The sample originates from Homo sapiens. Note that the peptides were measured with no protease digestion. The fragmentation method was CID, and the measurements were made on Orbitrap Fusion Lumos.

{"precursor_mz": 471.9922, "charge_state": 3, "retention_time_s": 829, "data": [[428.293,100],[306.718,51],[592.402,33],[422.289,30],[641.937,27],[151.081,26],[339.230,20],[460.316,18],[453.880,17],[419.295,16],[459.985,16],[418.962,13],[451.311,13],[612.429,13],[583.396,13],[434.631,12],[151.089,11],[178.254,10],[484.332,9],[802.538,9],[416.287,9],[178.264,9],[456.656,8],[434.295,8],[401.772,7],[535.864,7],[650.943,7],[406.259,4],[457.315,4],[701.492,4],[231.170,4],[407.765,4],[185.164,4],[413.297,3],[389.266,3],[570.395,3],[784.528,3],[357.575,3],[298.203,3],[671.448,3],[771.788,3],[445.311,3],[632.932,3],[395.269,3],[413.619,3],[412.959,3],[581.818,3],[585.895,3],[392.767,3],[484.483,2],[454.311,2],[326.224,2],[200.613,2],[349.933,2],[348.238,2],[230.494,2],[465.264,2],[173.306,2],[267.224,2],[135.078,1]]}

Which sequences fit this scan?
RKKAKTTKKIVL - near certain

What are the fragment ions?
231.170	y2
298.203	b5-NH3 2+
306.718	b5 2+
348.238	b6-H2O 2+
392.767	y7-H2O 2+
401.772	y7 2+
407.765	b7 2+
413.297	b3
484.332	b4
535.864	b9 2+
583.396	b10-H2O 2+
592.402	b10 2+
612.429	b5
632.932	b11-H2O 2+
641.937	b11 2+
701.492	y6
784.528	y7-H2O
802.538	y7

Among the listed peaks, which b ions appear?
b3, b4, b5, b7, b9, b10 and b11.

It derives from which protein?
Large ribosomal subunit protein eL42 (RPL36A, P83881), residues 57 to 68; the same sequence is also encoded elsewhere (other genes: 1).

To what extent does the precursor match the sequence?
theoretical_mz=471.9924; error=-0.5 ppm.